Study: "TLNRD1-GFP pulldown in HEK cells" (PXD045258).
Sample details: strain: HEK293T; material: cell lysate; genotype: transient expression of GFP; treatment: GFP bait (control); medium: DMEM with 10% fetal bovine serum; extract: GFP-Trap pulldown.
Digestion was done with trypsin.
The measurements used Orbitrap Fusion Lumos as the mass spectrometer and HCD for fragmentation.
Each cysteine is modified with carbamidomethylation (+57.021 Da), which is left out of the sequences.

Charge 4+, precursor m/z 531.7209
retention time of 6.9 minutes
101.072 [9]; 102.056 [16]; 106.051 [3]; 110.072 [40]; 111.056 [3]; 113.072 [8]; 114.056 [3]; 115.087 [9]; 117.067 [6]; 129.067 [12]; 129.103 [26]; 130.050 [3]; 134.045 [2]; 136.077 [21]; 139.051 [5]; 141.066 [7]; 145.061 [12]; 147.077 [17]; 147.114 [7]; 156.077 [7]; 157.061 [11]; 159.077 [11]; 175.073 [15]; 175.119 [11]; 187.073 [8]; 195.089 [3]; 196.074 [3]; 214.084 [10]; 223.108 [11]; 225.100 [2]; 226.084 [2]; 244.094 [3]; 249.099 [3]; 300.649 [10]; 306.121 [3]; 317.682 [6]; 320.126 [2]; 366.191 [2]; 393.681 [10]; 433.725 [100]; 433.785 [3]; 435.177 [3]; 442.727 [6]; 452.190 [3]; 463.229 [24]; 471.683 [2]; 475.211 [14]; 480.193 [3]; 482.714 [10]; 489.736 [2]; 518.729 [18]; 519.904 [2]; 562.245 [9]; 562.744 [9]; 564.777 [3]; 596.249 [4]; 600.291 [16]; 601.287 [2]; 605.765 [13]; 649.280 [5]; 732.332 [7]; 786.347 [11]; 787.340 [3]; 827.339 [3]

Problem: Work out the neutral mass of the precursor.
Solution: Neutral mass = 4 × (m/z − 1.00728) = 2122.854 Da.

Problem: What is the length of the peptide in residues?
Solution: It has 22 residues.

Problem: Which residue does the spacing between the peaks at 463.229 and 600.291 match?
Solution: The difference is 137.062, which corresponds to histidine (H), residue mass 137.059.

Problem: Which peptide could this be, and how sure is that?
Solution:
#1 GEQHGSSSGSSSSYGQ[+0.9840]HGSGSR (confidence 0.98)

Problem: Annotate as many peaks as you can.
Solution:
| m/z | ion |
|---|---|
| 101.072 | Q immonium |
| 102.056 | E immonium |
| 110.072 | H immonium |
| 136.077 | Y immonium |
| 159.077 | a2+ |
| 175.119 | y1+ |
| 187.073 | b2+ |
| 223.108 | y5-H2O++ |
| 300.649 | y6++ |
| 393.681 | y8++ |
| 452.190 | b4+ |
| 463.229 | y5+ |
| 475.211 | y9++ |
| 518.729 | y10++ |
| 562.245 | y11++ |
| 562.744 | y11++ isotope |
| 596.249 | b6+ |
| 600.291 | y6+ |
| 605.765 | y12++ |
| 649.280 | y13++ |
| 786.347 | y8+ |
| 827.339 | b9+ |

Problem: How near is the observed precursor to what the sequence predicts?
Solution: The error is +0.4 ppm, given a calculated m/z of 531.7207.

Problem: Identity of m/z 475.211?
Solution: It is y9++ at m/z 475.211: the last 9 residues (YGQHGSGSR), charge 2+.

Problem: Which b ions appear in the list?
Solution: b2, b4, b6 and b9.

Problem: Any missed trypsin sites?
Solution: There are none.